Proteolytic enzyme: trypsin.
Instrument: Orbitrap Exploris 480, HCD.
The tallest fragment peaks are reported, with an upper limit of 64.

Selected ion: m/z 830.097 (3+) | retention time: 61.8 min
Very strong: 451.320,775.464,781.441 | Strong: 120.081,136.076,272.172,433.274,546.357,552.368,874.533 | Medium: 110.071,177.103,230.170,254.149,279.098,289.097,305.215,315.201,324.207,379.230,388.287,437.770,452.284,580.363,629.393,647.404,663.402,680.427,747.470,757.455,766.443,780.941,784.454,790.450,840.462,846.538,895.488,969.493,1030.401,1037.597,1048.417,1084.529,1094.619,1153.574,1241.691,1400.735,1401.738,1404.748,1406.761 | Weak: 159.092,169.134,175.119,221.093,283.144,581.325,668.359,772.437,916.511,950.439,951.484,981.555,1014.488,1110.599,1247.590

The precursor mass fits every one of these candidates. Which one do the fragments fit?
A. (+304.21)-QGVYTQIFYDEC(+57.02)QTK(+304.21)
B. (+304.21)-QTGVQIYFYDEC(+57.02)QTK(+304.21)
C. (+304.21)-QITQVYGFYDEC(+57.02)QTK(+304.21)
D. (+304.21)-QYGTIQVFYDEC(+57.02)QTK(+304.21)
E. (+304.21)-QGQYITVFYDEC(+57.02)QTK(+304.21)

The answer is C.

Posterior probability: 99%
Annotation: 120.08: imm(F), 136.08: imm(Y), 221.09: int YG, 279.10: int YD, 289.10: int C(+57.02)Q, 305.22: tag ion, 433.27: b1, 451.32: y1, 546.36: b2, 552.37: y2, 629.39: b3-H2O, 647.40: b3, 663.40: y3-NH3, 680.43: y3, 747.47: a4, 757.46: b4-H2O, 775.46: b4, 840.46: y4, 846.54: a5, 874.53: b5, 951.48: y5-H2O, 969.49: y5, 1037.60: b6, 1084.53: y6, 1094.62: b7, 1241.69: b8, 1247.59: y7, 1404.75: b9